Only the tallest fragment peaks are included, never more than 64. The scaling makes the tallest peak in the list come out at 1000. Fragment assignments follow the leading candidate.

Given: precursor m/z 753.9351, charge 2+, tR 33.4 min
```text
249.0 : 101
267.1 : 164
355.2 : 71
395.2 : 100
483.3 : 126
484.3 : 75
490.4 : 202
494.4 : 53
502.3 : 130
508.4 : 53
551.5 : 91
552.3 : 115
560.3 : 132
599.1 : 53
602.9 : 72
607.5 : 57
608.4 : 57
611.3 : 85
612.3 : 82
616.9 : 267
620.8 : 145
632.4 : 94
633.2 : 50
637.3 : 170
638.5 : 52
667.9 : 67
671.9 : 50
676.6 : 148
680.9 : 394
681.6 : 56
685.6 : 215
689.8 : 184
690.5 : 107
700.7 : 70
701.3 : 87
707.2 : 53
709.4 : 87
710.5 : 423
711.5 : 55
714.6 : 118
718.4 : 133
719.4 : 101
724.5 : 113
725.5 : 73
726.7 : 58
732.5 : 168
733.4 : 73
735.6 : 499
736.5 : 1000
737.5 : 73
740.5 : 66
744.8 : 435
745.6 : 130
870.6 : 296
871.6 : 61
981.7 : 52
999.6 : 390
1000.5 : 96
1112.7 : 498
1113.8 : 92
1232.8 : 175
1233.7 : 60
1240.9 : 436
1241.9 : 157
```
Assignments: b2 267.1, b3 395.2, b4-H2O 490.4, y4 502.3, b4 508.4, b10++ 560.3, b11++ 616.9, y11++ 620.8, b5 637.3, b5 M+1 638.5, y12-H2O++ 676.6, b12++ 680.9, y12++ 685.6, b6-H2O 732.5, y7-NH3 740.5, p-H2O++ 744.8, y8 870.6, y8 M+1 871.6, y9-H2O 981.7, y9 999.6, y9 M+1 1000.5, y10 1112.7, y10 M+1 1113.8, b11 1232.8, b11 M+1 1233.7, y11 1240.9, y11 M+1 1241.9
First choice: HEKLELPASNIKK (0.99)
Chemical formula: C67H115N19O20; Monoisotopic mass: 1505.8566 Da; Bonds covered: 9 of 12; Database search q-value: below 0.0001; Protein: Small ribosomal subunit protein uS8 (rpsH, A6QJ78); Residues: 22-34; Order not shown by the fragments: L6-S9

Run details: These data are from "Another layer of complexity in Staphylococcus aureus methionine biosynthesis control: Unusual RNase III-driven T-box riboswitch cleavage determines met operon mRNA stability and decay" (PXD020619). Sample: Staphylococcus aureus subsp. aureus str. Newman. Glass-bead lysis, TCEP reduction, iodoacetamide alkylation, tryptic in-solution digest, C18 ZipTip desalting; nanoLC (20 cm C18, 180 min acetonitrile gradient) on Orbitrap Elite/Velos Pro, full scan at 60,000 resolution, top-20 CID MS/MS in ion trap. Enzymatic digestion was performed using trypsin. MS2 fragmentation method: CID. MS2 resolution: low (0.5 m/z tolerance).